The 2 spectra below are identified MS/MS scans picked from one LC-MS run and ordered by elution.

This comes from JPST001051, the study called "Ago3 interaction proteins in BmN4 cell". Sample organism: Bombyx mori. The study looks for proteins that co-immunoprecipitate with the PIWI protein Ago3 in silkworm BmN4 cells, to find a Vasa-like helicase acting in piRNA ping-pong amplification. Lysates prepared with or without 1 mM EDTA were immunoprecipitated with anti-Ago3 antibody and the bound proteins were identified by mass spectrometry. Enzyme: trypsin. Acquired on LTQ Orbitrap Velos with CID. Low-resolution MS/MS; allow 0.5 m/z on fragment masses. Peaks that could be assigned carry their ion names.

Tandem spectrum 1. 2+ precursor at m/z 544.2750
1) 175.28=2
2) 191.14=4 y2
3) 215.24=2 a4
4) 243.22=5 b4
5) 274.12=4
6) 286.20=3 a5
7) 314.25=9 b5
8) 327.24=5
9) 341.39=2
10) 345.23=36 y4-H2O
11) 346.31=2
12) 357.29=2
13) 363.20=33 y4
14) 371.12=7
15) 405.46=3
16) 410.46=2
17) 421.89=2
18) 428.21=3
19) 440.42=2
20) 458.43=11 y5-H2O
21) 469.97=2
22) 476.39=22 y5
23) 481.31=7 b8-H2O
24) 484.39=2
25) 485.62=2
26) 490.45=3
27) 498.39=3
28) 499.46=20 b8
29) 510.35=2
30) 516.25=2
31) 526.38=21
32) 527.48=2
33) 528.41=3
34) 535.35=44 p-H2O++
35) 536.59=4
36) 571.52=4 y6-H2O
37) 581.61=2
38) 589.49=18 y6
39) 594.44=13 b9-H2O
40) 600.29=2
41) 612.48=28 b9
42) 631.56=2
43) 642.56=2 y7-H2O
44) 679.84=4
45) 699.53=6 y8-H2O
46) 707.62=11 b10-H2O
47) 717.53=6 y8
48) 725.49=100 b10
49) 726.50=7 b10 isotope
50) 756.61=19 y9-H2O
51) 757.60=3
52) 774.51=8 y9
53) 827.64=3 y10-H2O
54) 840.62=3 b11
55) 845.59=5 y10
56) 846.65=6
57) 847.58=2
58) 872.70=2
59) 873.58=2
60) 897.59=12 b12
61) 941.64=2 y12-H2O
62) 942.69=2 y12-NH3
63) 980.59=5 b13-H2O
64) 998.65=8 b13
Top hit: GAGGAGGALLN[Deamidated]GTA
Assignment confidence: 98%

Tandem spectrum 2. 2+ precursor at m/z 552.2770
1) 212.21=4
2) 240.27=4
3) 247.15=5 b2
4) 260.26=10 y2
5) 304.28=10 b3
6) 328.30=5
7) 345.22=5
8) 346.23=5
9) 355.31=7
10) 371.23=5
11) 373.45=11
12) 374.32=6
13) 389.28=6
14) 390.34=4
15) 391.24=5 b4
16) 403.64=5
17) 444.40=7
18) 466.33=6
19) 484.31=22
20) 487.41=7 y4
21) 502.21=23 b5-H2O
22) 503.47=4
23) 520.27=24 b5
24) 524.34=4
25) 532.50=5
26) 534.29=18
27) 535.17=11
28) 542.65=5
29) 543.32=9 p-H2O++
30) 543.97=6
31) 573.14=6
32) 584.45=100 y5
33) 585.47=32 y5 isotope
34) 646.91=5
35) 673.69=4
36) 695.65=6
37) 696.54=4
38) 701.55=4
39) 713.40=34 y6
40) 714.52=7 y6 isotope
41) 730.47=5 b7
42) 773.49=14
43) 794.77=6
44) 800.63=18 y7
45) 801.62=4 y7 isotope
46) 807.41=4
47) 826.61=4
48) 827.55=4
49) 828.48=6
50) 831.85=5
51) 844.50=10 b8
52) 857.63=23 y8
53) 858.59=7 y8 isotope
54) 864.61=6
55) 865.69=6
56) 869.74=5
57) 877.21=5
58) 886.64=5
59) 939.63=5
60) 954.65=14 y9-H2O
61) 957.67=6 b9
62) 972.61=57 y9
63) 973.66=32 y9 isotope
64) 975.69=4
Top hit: MN[Deamidated]GSEPLNLK
Assignment confidence: 98%